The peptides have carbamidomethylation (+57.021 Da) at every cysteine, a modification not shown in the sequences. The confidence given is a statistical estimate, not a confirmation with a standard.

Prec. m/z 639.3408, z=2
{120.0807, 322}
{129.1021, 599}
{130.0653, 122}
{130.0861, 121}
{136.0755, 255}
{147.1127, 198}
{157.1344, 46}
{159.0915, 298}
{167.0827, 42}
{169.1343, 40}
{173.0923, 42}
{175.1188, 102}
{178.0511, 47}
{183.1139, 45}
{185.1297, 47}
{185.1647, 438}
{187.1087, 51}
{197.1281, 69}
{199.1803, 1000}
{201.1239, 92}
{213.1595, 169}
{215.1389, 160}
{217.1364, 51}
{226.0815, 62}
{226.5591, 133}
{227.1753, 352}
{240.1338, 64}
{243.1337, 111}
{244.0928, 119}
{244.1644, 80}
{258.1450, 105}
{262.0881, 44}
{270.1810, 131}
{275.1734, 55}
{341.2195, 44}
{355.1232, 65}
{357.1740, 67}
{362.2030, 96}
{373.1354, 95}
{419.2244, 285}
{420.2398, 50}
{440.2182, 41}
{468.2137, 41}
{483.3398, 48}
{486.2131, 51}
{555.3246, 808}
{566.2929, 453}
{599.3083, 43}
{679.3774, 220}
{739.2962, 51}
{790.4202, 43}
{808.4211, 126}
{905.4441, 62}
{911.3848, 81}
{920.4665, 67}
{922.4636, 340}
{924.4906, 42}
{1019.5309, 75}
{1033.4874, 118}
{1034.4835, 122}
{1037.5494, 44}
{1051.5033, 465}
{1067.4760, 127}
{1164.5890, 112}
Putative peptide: LLENEIFGSQK [99%]
Precursor mass error: +0.6 ppm; Matched intensity: 59%; Bond coverage: 10 of 10; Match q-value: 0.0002; From protein: CRISPR-associated protein, Cmr1 family (Ferpe_1537, H9UDL2); Protein's organism: Fervidobacterium pennivorans; Neutral mass: 1276.667 Da; Order taken from the database: none
Peak annotations: 147.1127 is y_1, 275.1734 is y_2, 362.2030 is y_3, 419.2244 is y_4, 566.2929 is y_5, 679.3774 is y_6, 808.4211 is y_7, 922.4636 is y_8, 1051.5033 is y_9, 1164.5890 is y_10, 227.1753 is b_2, 599.3083 is b_5, 129.1021 is y_1-H2O, 130.0861 is y_1-NH3, 258.1450 is y_2-NH3, 905.4441 is y_8-NH3, 1033.4874 is y_9-H2O, 1034.4835 is y_9-NH3, 199.1803 is a_2, 215.1389 is internal-LE-CO, 226.0815 is internal-EN-H2O, 243.1337 is internal-LE, 244.0928 is internal-EN, 355.1232 is internal-ENE-H2O, 357.1740 is internal-LEN, 373.1354 is internal-ENE, 120.0807 is F immonium

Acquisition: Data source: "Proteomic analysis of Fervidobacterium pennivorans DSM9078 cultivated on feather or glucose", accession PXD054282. Material from Fervidobacterium pennivorans DSM 9078 was analysed. Sample conditions: strain: DSM 9078; genome: CP003260. Digestion was done with trypsin. Spectrometer: Orbitrap Exploris 480.